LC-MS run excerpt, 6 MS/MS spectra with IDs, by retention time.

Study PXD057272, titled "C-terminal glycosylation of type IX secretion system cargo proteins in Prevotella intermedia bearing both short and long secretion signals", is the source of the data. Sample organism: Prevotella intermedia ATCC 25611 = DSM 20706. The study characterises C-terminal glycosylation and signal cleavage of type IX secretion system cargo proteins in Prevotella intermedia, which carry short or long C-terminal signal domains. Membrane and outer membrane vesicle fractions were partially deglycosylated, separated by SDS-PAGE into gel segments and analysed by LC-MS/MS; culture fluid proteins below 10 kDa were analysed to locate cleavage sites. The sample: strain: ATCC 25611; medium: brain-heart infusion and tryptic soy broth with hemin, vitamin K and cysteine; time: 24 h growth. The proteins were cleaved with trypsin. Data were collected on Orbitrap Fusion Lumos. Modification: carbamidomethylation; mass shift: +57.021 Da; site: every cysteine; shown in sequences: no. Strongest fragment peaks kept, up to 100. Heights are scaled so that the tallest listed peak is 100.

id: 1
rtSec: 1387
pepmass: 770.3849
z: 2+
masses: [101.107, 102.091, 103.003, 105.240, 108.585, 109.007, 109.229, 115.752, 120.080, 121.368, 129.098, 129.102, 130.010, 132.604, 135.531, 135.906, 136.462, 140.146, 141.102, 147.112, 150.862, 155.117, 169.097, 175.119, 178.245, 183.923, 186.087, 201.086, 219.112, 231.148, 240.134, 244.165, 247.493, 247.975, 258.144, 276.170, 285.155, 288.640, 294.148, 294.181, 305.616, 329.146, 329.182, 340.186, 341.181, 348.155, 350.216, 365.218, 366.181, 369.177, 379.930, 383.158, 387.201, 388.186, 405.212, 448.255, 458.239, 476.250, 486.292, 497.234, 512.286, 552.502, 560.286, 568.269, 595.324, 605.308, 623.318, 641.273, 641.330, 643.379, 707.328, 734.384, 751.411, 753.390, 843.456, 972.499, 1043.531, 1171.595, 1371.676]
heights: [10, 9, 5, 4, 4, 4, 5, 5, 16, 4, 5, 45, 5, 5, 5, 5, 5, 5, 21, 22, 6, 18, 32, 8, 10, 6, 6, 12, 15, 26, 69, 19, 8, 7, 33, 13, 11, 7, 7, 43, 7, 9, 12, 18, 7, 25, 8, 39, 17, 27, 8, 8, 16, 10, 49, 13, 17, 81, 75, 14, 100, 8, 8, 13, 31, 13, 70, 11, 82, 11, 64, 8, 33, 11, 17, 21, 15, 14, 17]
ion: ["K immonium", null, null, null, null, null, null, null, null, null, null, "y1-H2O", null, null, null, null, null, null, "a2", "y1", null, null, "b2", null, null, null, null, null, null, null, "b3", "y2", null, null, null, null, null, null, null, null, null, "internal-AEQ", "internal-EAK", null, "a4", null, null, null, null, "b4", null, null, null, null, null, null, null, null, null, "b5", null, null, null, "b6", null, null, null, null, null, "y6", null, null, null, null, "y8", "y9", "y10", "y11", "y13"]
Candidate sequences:
1. [Delta:H(2)C(2)]-AAAEQAEEAAEAKPK, probability 0.85

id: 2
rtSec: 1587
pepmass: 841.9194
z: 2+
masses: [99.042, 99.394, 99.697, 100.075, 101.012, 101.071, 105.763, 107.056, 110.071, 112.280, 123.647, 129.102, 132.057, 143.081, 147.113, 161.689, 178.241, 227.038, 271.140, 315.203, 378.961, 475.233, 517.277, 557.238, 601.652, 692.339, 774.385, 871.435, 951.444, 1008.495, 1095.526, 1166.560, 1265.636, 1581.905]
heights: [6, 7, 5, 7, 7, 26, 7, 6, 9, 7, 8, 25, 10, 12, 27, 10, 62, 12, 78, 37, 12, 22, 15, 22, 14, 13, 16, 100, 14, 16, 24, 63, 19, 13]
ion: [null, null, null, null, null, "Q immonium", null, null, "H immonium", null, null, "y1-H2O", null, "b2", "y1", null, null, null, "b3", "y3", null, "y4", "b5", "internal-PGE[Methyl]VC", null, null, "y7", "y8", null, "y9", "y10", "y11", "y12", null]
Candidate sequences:
1. AAQFVASHPGE[Methyl]VCPAK, probability 0.85

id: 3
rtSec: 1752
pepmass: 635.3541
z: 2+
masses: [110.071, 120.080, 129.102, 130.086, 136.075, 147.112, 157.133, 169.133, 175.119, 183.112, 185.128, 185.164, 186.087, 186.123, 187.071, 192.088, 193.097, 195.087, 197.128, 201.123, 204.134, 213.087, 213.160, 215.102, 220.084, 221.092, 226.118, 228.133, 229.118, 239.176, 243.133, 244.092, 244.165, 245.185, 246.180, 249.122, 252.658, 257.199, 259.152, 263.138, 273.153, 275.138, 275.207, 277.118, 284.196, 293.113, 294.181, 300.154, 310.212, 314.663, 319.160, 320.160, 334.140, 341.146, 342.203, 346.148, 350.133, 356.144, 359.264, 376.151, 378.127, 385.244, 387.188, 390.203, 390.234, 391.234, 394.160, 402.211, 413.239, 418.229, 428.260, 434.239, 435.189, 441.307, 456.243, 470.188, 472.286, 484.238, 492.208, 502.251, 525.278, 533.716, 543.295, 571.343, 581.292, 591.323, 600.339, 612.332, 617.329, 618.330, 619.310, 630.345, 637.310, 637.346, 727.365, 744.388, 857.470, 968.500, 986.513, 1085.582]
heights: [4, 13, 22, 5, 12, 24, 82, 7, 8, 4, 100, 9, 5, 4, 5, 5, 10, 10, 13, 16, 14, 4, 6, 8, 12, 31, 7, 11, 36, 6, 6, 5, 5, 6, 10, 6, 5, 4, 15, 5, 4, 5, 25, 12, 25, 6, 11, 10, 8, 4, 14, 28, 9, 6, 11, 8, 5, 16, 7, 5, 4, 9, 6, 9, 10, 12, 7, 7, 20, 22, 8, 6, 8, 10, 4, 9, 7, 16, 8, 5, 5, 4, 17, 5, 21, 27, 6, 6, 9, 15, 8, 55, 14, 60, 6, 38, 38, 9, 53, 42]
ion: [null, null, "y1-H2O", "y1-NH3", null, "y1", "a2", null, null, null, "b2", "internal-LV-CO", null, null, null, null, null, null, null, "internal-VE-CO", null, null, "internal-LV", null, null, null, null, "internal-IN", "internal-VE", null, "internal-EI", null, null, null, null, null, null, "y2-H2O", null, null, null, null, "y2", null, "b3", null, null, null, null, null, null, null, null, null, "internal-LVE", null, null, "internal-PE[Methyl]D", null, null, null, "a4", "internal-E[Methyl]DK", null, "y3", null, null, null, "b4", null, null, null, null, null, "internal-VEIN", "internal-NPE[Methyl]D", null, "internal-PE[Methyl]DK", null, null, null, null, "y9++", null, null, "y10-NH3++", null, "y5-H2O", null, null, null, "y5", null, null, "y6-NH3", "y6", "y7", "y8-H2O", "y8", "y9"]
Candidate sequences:
1. ALVEINPE[Methyl]DKK, probability 0.85

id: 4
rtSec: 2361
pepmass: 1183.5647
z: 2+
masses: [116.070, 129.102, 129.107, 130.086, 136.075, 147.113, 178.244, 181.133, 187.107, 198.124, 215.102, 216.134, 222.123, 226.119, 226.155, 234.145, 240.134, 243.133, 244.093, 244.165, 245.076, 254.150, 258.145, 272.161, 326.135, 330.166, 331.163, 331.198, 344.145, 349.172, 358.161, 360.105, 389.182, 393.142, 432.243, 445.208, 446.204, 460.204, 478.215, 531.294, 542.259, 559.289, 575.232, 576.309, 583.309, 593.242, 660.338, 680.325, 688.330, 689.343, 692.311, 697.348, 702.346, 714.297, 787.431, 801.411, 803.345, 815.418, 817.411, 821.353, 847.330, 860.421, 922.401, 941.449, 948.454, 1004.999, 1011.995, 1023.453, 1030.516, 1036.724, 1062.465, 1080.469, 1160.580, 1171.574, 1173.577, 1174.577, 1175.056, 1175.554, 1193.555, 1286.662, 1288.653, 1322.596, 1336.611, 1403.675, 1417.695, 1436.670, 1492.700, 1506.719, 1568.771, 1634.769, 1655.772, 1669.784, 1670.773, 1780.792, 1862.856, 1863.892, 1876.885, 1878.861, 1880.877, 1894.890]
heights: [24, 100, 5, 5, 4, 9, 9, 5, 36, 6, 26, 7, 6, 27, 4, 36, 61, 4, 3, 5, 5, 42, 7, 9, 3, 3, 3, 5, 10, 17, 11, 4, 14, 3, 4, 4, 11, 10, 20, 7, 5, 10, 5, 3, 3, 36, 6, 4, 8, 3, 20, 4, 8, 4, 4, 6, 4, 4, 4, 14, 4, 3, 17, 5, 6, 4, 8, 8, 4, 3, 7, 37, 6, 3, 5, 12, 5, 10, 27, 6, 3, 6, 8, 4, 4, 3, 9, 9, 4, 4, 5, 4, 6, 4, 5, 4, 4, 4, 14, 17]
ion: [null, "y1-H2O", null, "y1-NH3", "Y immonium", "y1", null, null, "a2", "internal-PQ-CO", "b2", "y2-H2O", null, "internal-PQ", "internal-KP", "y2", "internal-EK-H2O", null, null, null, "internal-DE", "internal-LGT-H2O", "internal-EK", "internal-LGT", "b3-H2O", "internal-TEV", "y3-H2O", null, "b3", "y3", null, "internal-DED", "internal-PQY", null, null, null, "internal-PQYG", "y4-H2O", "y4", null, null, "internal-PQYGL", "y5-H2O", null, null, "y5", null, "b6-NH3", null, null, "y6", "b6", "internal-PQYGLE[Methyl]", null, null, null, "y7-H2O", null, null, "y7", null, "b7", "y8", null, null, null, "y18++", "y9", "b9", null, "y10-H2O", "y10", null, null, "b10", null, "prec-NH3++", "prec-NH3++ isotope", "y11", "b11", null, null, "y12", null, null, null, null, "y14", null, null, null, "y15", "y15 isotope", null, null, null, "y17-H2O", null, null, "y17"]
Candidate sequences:
1. DVEKPQYGLE[Methyl]LGTTEVDEDSK, probability 0.90

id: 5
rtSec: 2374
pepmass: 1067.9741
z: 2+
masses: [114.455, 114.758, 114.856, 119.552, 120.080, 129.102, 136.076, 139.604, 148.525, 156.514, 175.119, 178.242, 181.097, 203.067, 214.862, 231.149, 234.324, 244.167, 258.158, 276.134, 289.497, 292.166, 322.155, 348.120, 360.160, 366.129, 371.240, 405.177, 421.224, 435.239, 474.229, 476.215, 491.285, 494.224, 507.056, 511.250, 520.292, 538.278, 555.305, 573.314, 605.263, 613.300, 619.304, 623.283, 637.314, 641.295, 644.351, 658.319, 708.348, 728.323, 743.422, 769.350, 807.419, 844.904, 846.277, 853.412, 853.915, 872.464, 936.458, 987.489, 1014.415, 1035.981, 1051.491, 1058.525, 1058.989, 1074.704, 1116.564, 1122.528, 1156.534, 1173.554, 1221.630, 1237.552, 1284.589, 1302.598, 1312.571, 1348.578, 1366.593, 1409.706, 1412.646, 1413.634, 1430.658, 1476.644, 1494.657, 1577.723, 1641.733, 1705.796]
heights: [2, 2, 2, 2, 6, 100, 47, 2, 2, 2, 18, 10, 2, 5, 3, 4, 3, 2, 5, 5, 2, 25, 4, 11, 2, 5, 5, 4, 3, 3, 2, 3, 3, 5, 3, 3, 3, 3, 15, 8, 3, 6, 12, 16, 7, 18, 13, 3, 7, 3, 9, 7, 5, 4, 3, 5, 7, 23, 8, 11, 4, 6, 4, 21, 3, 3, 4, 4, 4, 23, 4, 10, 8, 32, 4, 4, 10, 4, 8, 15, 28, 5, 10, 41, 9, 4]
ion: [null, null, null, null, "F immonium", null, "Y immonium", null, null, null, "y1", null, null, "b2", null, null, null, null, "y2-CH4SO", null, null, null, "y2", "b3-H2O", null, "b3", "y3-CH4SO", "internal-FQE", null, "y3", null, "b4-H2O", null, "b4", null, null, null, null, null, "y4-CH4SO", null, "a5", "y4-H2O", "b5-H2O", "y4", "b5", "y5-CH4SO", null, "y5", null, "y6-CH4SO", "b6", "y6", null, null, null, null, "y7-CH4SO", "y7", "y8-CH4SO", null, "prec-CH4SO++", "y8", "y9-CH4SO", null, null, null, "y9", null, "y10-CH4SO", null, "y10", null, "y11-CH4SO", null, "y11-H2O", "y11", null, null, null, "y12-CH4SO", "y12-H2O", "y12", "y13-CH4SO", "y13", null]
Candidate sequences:
1. DSYKFQEDADEVAW[Oxidation]LM[Oxidation]R, probability 0.90

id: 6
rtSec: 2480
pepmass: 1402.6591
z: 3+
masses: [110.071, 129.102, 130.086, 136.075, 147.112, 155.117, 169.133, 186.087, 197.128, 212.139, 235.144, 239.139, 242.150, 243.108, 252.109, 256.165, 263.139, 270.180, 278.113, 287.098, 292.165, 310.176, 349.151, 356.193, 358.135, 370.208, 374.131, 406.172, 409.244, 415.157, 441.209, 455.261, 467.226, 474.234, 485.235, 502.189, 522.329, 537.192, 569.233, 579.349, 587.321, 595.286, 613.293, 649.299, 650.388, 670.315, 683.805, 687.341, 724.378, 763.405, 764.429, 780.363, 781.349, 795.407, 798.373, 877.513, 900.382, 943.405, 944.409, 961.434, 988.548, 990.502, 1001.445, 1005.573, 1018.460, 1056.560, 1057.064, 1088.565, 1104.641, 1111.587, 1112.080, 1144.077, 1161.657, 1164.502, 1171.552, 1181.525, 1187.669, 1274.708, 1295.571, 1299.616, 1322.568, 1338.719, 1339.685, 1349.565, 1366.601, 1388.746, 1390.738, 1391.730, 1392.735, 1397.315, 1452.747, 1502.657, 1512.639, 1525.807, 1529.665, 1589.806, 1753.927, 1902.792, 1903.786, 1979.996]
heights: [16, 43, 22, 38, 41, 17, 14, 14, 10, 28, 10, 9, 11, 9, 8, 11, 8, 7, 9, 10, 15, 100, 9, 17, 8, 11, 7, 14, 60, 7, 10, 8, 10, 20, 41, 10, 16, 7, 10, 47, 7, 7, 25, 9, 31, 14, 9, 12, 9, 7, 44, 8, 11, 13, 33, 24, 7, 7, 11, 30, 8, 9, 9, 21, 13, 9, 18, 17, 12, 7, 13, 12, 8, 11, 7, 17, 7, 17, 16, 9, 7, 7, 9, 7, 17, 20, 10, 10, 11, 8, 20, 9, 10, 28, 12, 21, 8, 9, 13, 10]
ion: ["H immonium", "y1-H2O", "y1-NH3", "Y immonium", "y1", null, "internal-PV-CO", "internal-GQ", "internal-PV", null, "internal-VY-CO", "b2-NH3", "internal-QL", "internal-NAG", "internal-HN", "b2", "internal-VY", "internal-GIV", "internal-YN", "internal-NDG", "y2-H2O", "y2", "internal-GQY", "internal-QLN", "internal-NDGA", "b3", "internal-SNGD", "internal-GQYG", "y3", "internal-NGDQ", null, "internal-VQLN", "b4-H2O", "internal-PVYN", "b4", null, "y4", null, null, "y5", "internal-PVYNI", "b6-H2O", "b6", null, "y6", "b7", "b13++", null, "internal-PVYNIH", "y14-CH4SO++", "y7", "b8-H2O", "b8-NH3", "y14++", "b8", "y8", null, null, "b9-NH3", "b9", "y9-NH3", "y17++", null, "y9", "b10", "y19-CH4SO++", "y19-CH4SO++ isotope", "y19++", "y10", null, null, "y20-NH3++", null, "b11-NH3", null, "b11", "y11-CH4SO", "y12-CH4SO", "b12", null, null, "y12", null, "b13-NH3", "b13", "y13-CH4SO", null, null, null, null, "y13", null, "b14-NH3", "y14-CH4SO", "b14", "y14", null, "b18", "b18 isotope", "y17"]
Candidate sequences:
1. [Delta:H(2)C(2)]-TKNDGAGQYGYNAYSNGDQPVYNIHNSM[Oxidation]VQLNAGIVYK, probability 0.85